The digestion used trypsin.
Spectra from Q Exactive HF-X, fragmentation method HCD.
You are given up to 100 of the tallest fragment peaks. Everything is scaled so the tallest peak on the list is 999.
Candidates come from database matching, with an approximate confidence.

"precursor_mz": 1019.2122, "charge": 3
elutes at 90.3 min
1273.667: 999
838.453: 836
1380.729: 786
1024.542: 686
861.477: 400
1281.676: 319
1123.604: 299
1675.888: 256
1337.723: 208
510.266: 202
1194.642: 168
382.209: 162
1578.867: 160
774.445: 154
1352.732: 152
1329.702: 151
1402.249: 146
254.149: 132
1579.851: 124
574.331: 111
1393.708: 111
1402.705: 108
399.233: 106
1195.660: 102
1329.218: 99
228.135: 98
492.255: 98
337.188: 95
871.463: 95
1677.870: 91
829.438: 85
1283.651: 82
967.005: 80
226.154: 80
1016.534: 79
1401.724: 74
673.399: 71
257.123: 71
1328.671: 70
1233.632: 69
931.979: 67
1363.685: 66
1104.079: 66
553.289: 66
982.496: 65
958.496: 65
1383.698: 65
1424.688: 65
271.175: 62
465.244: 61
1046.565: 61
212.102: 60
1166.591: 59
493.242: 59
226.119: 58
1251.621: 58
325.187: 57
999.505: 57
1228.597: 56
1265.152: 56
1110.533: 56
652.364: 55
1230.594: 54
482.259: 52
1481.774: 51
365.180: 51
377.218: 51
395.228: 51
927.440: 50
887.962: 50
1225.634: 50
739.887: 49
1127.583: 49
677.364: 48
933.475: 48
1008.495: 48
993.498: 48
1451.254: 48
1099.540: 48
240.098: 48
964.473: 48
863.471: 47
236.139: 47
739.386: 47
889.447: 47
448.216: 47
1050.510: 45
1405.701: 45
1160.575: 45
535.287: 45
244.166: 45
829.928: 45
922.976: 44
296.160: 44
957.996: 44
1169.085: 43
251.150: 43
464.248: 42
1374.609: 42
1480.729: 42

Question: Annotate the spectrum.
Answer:
| m/z | ion |
|---|---|
| 574.331 | y5 |
| 673.399 | y6 |
| 774.445 | y7 |
| 861.477 | y8 |
| 1024.542 | y9 |
| 1123.604 | y10 |
| 1194.642 | y11 |
| 1281.676 | y12 |
| 1481.774 | y14 |
| 1578.867 | y15 |
| 1046.565 | y19^2 |
| 1104.079 | y20^2 |
| 1273.667 | y23^2 |
| 1337.723 | y24^2 |
| 1401.724 | y25^2 |
| 1451.254 | y26^2 |
| 254.149 | b3 |
| 382.209 | b4 |
| 510.266 | b5 |
| 964.473 | b9 |
| 1380.729 | b12 |
| 739.386 | b13^2 |
| 1675.888 | b15 |
| 838.453 | b15^2 |
| 887.962 | b16^2 |
| 967.005 | b18^2 |
| 1016.534 | b19^2 |
| 1265.152 | y23-NH3^2 |
| 1329.218 | y24-NH3^2 |
| 236.139 | b3-H2O |
| 365.180 | b4-NH3 |
| 492.255 | b5-H2O |
| 493.242 | b5-NH3 |
| 1363.685 | b12-NH3 |
| 829.438 | b15-H2O^2 |
| 829.928 | b15-NH3^2 |
| 922.976 | b17-NH3^2 |
| 957.996 | b18-H2O^2 |
| 958.496 | b18-NH3^2 |
| 1283.651 | b24-NH3^2 |
| 226.154 | a3 |
| 1352.732 | a12 |
| 226.119 | int QP |
| 228.135 | int VQ |
| 257.123 | int QQ |
| 296.160 | int PPT |
| 325.187 | int PVQ |
| 395.228 | int PPTV |
| 482.259 | int PPTVS |
| 739.887 | b13^2 13C |

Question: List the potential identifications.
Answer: GPVQQPLEDRLFPPTVSAVYSTVTQVAR, probability 99%

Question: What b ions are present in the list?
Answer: b3, b4, b5, b9, b12, b13, b15, b16, b18 and b19.